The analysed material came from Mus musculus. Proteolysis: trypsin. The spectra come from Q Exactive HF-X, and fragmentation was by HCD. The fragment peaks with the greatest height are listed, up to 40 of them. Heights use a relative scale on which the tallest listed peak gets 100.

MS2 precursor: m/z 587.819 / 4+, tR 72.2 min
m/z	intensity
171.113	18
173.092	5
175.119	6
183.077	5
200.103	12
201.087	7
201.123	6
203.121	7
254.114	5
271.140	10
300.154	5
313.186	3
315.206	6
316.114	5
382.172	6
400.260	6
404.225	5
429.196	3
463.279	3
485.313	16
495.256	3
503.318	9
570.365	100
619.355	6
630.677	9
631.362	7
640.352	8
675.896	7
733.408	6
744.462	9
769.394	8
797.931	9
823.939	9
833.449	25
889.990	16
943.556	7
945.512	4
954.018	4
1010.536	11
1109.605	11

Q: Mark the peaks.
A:
mz,ion
171.113,b2
175.119,y1
271.140,internal AAQ
300.154,b3
313.186,internal AQL
316.114,internal AED
404.225,y3
429.196,internal LAED
619.355,y10++
640.352,y5
675.896,y11++
733.408,y12++
769.394,y6
797.931,y13++
833.449,y14++
889.990,y15++
945.512,y16-NH3++
954.018,y16++
1010.536,y8
1109.605,y9

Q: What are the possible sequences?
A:
#1 AVEAAQLAEDLKVQLEHVQTR (99%)

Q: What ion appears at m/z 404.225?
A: m/z 404.225 is labelled y3, which refers to the last 3 residues (QTR), charge 1+.

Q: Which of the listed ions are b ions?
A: b2 and b3.

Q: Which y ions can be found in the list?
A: y1, y3, y5, y6, y8, y9, y10, y11, y12, y13, y14, y15 and y16.